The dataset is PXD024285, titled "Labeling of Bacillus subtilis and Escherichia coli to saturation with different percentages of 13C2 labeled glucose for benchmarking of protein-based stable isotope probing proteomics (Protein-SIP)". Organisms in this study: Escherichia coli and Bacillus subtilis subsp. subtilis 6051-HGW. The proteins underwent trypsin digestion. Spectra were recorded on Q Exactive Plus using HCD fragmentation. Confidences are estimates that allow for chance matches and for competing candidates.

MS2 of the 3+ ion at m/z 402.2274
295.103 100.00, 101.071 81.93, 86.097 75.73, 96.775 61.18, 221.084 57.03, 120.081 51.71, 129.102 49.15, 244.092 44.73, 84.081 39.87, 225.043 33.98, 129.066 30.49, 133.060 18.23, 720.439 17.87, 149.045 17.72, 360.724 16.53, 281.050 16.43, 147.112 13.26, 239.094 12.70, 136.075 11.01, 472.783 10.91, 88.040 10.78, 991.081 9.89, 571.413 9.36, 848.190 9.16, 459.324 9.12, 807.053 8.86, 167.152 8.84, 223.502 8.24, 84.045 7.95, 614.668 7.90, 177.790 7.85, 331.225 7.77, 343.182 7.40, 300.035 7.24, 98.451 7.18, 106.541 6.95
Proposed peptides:
1. GADQIFNALKK	secure
PTMs: none
Peak labels: 84.045 is imm(Q-NH3); 84.081 is imm(K-NH3); 86.097 is imm(L/I); 88.040 is imm(D); 101.071 is a2; 120.081 is imm(F); 129.066 is b2; 129.102 is y1-H2O; 147.112 is y1; 244.092 is b3; 360.724 is y6(2+); 459.324 is y4; 472.783 is y8-NH3(2+); 720.439 is y6